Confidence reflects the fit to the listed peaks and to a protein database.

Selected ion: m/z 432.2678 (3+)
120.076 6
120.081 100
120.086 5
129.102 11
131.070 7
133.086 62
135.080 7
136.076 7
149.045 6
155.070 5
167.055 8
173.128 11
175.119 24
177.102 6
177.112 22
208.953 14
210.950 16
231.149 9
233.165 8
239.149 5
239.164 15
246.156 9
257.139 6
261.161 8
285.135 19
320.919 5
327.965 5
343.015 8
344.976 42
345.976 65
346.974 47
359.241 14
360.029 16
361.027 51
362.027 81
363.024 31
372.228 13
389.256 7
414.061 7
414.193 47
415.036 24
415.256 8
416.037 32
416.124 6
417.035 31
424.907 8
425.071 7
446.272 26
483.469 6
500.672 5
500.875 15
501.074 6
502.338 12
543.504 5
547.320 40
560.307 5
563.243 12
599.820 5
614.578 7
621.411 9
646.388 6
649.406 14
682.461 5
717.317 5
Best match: KLFIFVTSIAR, probability 0.99
Modifications: none; Elemental formula: C63H103N15O14; Monoisotopic mass: 1293.7809 Da; Intensity explained: 24%; Cleavages seen: 8 of 10; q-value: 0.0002; Measured neutral mass: 1293.782 Da; Stretches of unproven order: K1-F3
Assigned peaks:
175.119 y1
246.156 y2
359.241 y3
446.272 y4
547.320 y5
646.388 y6
389.256 b3
502.338 b4
649.406 b5
372.228 b3-NH3
621.411 a5
120.081 Imm-F

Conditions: The sample analysed here came from Drosophila melanogaster. Recorded for this sample: material: ovary; extract: streptavidin-enriched biotinylated peptides. Protein digestion was performed with trypsin. Setup: Orbitrap Eclipse, HCD.